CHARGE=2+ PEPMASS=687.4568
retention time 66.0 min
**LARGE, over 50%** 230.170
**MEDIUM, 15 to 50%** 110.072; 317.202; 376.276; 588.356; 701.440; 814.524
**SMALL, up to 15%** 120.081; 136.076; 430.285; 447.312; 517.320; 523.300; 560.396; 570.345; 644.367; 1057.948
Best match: [TMT6plex]-SISALIIAK[TMT6plex] (99%)
Calculated mass: 1372.9059 Da | Precursor error: -5.0 ppm | Share of listed intensity explained: 79% | Bond coverage: 8 of 8 | Protein match: Profilin (pfn1, E7F0A1) | Position in protein: 107-115 | Taxon: Danio rerio | Measured neutral mass: 1372.899 Da
Matched peaks:
- y1 +K[TMT6plex], 376.276
- y2 +A, 447.312
- y3 +I, 560.396
- b1 +[TMT6plex]-S, 317.202
- b2 +I, 430.285
- b3 +S, 517.320
- b4 +A, 588.356
- b5 +L, 701.440
- b6 +I, 814.524
- b4-H2O, 570.345
- tag ion, 230.170

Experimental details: Derived from Danio rerio. Recorded for this sample: material: liver; time: 21 days exposure. The digest was prepared with trypsin. The instrument in this experiment was Q Exactive.